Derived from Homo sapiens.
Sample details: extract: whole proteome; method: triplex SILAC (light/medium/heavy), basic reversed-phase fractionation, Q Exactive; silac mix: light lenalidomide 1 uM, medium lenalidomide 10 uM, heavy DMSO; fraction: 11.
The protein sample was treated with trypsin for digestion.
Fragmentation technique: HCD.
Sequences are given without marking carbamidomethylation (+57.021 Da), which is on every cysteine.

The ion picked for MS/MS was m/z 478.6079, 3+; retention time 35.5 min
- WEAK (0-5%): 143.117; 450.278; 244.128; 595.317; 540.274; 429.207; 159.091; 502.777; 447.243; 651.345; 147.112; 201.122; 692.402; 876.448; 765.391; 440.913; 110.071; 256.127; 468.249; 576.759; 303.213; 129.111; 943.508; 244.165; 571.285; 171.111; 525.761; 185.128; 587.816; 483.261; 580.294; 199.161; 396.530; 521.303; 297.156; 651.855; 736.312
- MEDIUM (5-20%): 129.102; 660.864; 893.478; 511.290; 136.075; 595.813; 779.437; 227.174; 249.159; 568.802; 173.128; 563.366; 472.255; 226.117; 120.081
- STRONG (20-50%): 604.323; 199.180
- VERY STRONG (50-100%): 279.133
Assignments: 604.323 y10 2+; 199.180 a2; 129.102 y1-H2O; 660.864 y11 2+; 893.478 y7; 511.290 y8 2+; 595.813 y10-NH3 2+; 779.437 y6; 227.174 b2; 568.802 y9 2+; 563.366 y4; 120.081 imm F; 450.278 y3; 244.128 internal DK; 595.317 y10-H2O 2+; 429.207 internal ADKN; 502.777 y8-NH3 2+; 447.243 y7 2+; 147.112 y1; 692.402 y5; 876.448 y7-NH3; 440.913 y11 3+; 303.213 y2; 129.111 imm R; 185.128 internal LA; 651.855 y11-H2O 2+
Matches: {"LLADKNSELFRK": "99%"}
Modified residues: none | Theoretical neutral mass: 1432.8038 Da | Mass error: -1.4 ppm | Share of listed intensity explained: 55%